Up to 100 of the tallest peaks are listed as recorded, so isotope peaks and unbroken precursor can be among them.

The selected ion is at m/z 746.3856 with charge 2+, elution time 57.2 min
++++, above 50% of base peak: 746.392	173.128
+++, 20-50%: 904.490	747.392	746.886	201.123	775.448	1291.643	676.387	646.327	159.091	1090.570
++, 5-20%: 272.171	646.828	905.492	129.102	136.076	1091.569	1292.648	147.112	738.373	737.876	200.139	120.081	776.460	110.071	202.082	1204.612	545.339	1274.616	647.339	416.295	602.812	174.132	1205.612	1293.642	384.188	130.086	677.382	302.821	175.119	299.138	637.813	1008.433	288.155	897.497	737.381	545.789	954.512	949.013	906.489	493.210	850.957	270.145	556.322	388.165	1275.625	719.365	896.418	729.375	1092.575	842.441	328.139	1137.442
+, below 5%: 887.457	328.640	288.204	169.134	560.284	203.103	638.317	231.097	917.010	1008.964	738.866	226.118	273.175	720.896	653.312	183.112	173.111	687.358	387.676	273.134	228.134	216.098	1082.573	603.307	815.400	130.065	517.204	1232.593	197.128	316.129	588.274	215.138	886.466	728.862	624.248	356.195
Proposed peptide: SISNWEVMERLK
Conf.: near certain
Competing matches: n/a
Mods: none
Calculated mass: 1490.7551 Da
Mass error: +1.0 ppm
Intensity explained: 55%
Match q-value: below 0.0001
Fragment matches: 147.112 y1, 416.295 y3, 545.339 y4, 676.387 y5, 775.448 y6, 904.490 y7, 1090.570 y8, 545.789 y8²⁺, 1204.612 y9, 602.812 y9²⁺, 1291.643 y10, 646.327 y10²⁺, 201.123 b2, 288.155 b3, 588.274 b5, 129.102 y1-H2O, 130.086 y1-NH3, 887.457 y7-NH3, 1274.616 y10-NH3, 637.813 y10-NH3²⁺, 183.112 b2-H2O, 270.145 b3-H2O, 384.188 b4-H2O, 173.128 a2, 560.284 a5, 737.381 p-H2O²⁺, 737.876 p-NH3²⁺, 202.082 internal SN, 316.129 internal WE, 517.204 internal SNWE, 159.091 W immonium, 174.132 a2 13C, 638.317 y10-NH3²⁺ 13C, 646.828 y10²⁺ 13C, 738.373 p-NH3²⁺ 13C, 905.492 y7 13C, 906.489 y7 13C2, 1091.569 y8 13C, 1092.575 y8 13C2, 1205.612 y9 13C, 1275.625 y10-NH3 13C, 1292.648 y10 13C, 1293.642 y10 13C2

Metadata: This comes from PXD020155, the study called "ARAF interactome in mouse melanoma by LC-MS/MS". The sample derives from Mus musculus. Recorded for this sample: strain: NRAS-mutated mouse melanoma cells; material: cultured melanoma cells; medium: HAM F-12 with 10% fetal bovine serum; extract: anti-ARAF immunoprecipitation, on-bead tryptic digest. The proteins had been digested by trypsin. The measurements used Q Exactive HF-X as the mass spectrometer and HCD for fragmentation.